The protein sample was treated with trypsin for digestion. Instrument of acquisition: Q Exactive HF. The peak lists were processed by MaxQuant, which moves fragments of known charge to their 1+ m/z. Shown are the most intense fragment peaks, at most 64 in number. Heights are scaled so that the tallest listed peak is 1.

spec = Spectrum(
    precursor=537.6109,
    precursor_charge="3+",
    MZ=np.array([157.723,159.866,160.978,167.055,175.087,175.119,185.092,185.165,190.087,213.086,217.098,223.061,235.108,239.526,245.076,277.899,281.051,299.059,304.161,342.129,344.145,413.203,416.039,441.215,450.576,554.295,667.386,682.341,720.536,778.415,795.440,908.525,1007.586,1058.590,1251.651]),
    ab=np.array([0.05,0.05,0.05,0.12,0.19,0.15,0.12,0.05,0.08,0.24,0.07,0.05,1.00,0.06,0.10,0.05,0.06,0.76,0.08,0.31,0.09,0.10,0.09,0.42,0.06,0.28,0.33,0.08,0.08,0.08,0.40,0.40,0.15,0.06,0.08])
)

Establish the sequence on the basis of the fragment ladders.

The 3+ precursor at m/z 537.6109 corresponds to a neutral mass of 1609.811 Da.

y series, read from the C-terminus, starting from water plus a proton (19.018):
y1 175.119: +156.101 = R
y2 304.161: +129.042 = E
y3 441.215: +137.054 = H
y4 554.295: +113.080 = L/I
y5 667.386: +113.091 = L/I
y6 795.440: +128.054 = Q
y7 908.525: +113.085 = L/I
y8 1007.586: +99.061 = V
y10 1251.651: +244.065 = maybe D + E; order not shown
Spacing between the final y ion and MH+: 359.17 = an unassigned stretch

Sequence with mass gaps: (359.17 Da)(244.065 Da)VLQLLHER. Mass does not tell L from I, so L stands for either.

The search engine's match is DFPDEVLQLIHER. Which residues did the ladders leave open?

359.17 = DFP (calculated 359.148)
244.065 = DE (calculated 244.070)
Whole peptide: calculated 1609.810 Da, measured 1609.811.

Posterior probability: 99%
Annotated peaks:
* 175.119 = y1
* 185.092 = internal PD-CO
* 213.086 = internal PD
* 235.108 = a2
* 245.076 = internal DE
* 304.161 = y2
* 342.129 = internal PDE
* 441.215 = y3
* 554.295 = y4
* 667.386 = y5
* 778.415 = y6-NH3
* 795.440 = y6
* 908.525 = y7
* 1007.586 = y8
* 1251.651 = y10